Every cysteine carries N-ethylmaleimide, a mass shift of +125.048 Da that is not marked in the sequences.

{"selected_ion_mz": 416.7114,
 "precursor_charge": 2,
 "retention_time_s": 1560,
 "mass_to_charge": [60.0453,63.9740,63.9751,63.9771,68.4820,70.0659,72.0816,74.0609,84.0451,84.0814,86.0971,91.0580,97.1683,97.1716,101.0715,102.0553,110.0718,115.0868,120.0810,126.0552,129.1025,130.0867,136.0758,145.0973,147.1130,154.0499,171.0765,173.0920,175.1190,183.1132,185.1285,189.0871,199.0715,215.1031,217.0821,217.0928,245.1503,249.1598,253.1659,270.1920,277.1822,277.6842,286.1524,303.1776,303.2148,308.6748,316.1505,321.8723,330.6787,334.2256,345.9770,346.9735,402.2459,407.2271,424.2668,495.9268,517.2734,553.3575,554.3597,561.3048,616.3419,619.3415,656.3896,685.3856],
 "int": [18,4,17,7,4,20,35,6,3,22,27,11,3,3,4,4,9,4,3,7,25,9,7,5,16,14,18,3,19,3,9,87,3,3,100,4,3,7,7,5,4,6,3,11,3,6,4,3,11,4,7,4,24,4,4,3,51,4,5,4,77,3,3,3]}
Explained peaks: 60.0453 a1; 72.0816 Imm-V; 84.0451 Imm-E-H2O; 101.0715 Imm-Q; 102.0553 Imm-E; 175.1190 y1; 189.0871 a2; 199.0715 b2-H2O; 215.1031 internal VD; 217.0821 b2; 286.1524 y2-NH3; 303.1776 y2; 308.6748 y5 2+; 316.1505 b3; 402.2459 y3; 517.2734 y4; 616.3419 y5
Top candidate: SEVDVQR
P(correct): 0.99
Modifications: none
Theoretical neutral mass: 831.4086 Da
Precursor error: -0.5 ppm
Intensity explained: 56%
Bond coverage: 5 of 6
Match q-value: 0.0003
Source protein: LD11307p (Dmel\CG8545, A1Z909)
Protein positions: 531-537
Species: Drosophila melanogaster
Neutral mass: 831.408 Da

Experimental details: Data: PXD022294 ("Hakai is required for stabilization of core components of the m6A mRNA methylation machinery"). The sample derives from Drosophila melanogaster. Recorded for this sample: strain: S2R+; material: cells; genotype: control knockdown (lacZ dsRNA). The protease used was trypsin. Tandem mass spectra were obtained on Q Exactive Plus by means of HCD fragmentation.